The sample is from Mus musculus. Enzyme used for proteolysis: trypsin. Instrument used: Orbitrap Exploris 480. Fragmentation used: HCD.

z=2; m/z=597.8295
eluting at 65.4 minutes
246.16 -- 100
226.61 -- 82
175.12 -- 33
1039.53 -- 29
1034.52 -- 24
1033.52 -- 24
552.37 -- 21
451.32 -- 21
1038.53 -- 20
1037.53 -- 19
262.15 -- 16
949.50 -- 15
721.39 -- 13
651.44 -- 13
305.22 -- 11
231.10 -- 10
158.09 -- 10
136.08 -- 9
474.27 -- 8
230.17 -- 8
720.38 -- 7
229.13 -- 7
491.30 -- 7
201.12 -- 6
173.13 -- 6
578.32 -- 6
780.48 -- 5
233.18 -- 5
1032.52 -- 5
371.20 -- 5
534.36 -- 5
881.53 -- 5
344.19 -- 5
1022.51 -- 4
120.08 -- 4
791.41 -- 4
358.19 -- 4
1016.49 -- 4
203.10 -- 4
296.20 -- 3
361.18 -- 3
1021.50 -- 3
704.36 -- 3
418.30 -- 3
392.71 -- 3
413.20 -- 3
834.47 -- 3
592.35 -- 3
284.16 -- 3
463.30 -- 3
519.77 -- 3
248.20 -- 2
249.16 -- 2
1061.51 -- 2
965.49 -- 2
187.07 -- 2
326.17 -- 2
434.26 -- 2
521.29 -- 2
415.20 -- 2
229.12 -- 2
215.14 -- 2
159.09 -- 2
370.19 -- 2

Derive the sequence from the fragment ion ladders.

Precursor m/z 597.8295, charge 2+, neutral mass 1193.644 Da.

With water plus a proton (19.018) as the starting point, the y ladder from the C-terminus reads:
y1 175.12: +156.10 = R
y2 246.16: +71.04 = A
y3 361.18: +115.02 = D
y4 474.27: +113.09 = L/I
y6 704.36: +230.09 = tentatively E + T, or M + V, order unknown
From the end of the y ladder to the whole peptide (MH+): 490.29 = W with the terminal +304.21

The b ladder begins at 1.007 (a proton) and is read from the N-terminus:
b1 491.30: +490.29 = W with the terminal +304.21
b2 592.35: +101.05 = T
b3 721.39: +129.04 = E
b4 834.47: +113.08 = L/I
b5 949.50: +115.03 = D
Step from the last b ion to MH+ less water: 227.14 = tentatively A + R, or L/I + N, or Q + V, order unknown

Match = (+304.21)-WTELDAR, mass (calc.) = 1193.637 Da. Telling L from I takes more than these masses.

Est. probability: 99%
Labelled peaks: y(1) = 175.12, y(2) = 246.16, y(3) = 361.18, y(4) = 474.27, y(6) = 704.36, b(1) = 491.30, b(2) = 592.35, b(3) = 721.39, b(4) = 834.47, b(5) = 949.50, y(1)-NH3 = 158.09, y(2)-NH3 = 229.13, a(1) = 463.30, imm W = 159.09, tag ion = 305.22